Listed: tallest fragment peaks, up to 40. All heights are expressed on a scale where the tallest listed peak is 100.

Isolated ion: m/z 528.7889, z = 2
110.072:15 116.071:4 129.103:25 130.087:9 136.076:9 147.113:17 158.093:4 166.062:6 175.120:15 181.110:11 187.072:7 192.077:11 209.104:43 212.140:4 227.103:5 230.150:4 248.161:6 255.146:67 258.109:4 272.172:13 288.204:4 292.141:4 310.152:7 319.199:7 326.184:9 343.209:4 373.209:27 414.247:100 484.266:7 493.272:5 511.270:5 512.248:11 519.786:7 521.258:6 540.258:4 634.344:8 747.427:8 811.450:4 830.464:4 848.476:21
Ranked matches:
1) AHTILSDATK	confident, 99%
Precursor error: +2.0 ppm | Intensity explained: 40% | Bond coverage: 8 of 9 | From protein: J domain-containing protein (100302620, A0A8R2C6Y1) | Protein positions: 60-69 | Protein's organism: Bombyx mori | Measured neutral mass: 1055.563 Da | Order not fixed by the main ion series: S6-D7
Peak assignments: 110.072 = imm(H); 129.103 = y1-18; 130.087 = y1-17; 147.113 = y1; 181.110 = a2; 209.104 = b2; 230.150 = y2-18; 248.161 = y2; 292.141 = b3-18; 310.152 = b3; 319.199 = y3; 484.266 = y9-18^2; 493.272 = y9^2; 519.786 = parent-18^2; 521.258 = y5; 634.344 = y6; 747.427 = y7; 830.464 = y8-18; 848.476 = y8

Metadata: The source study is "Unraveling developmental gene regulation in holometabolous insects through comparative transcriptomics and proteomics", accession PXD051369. Origin (species): Bombyx mori. Experimental condition: material: whole animal; time: pupa, day 3 post-pupation; stage: pupa. The protease used was trypsin. Data were collected with HCD fragmentation on Orbitrap Exploris 480.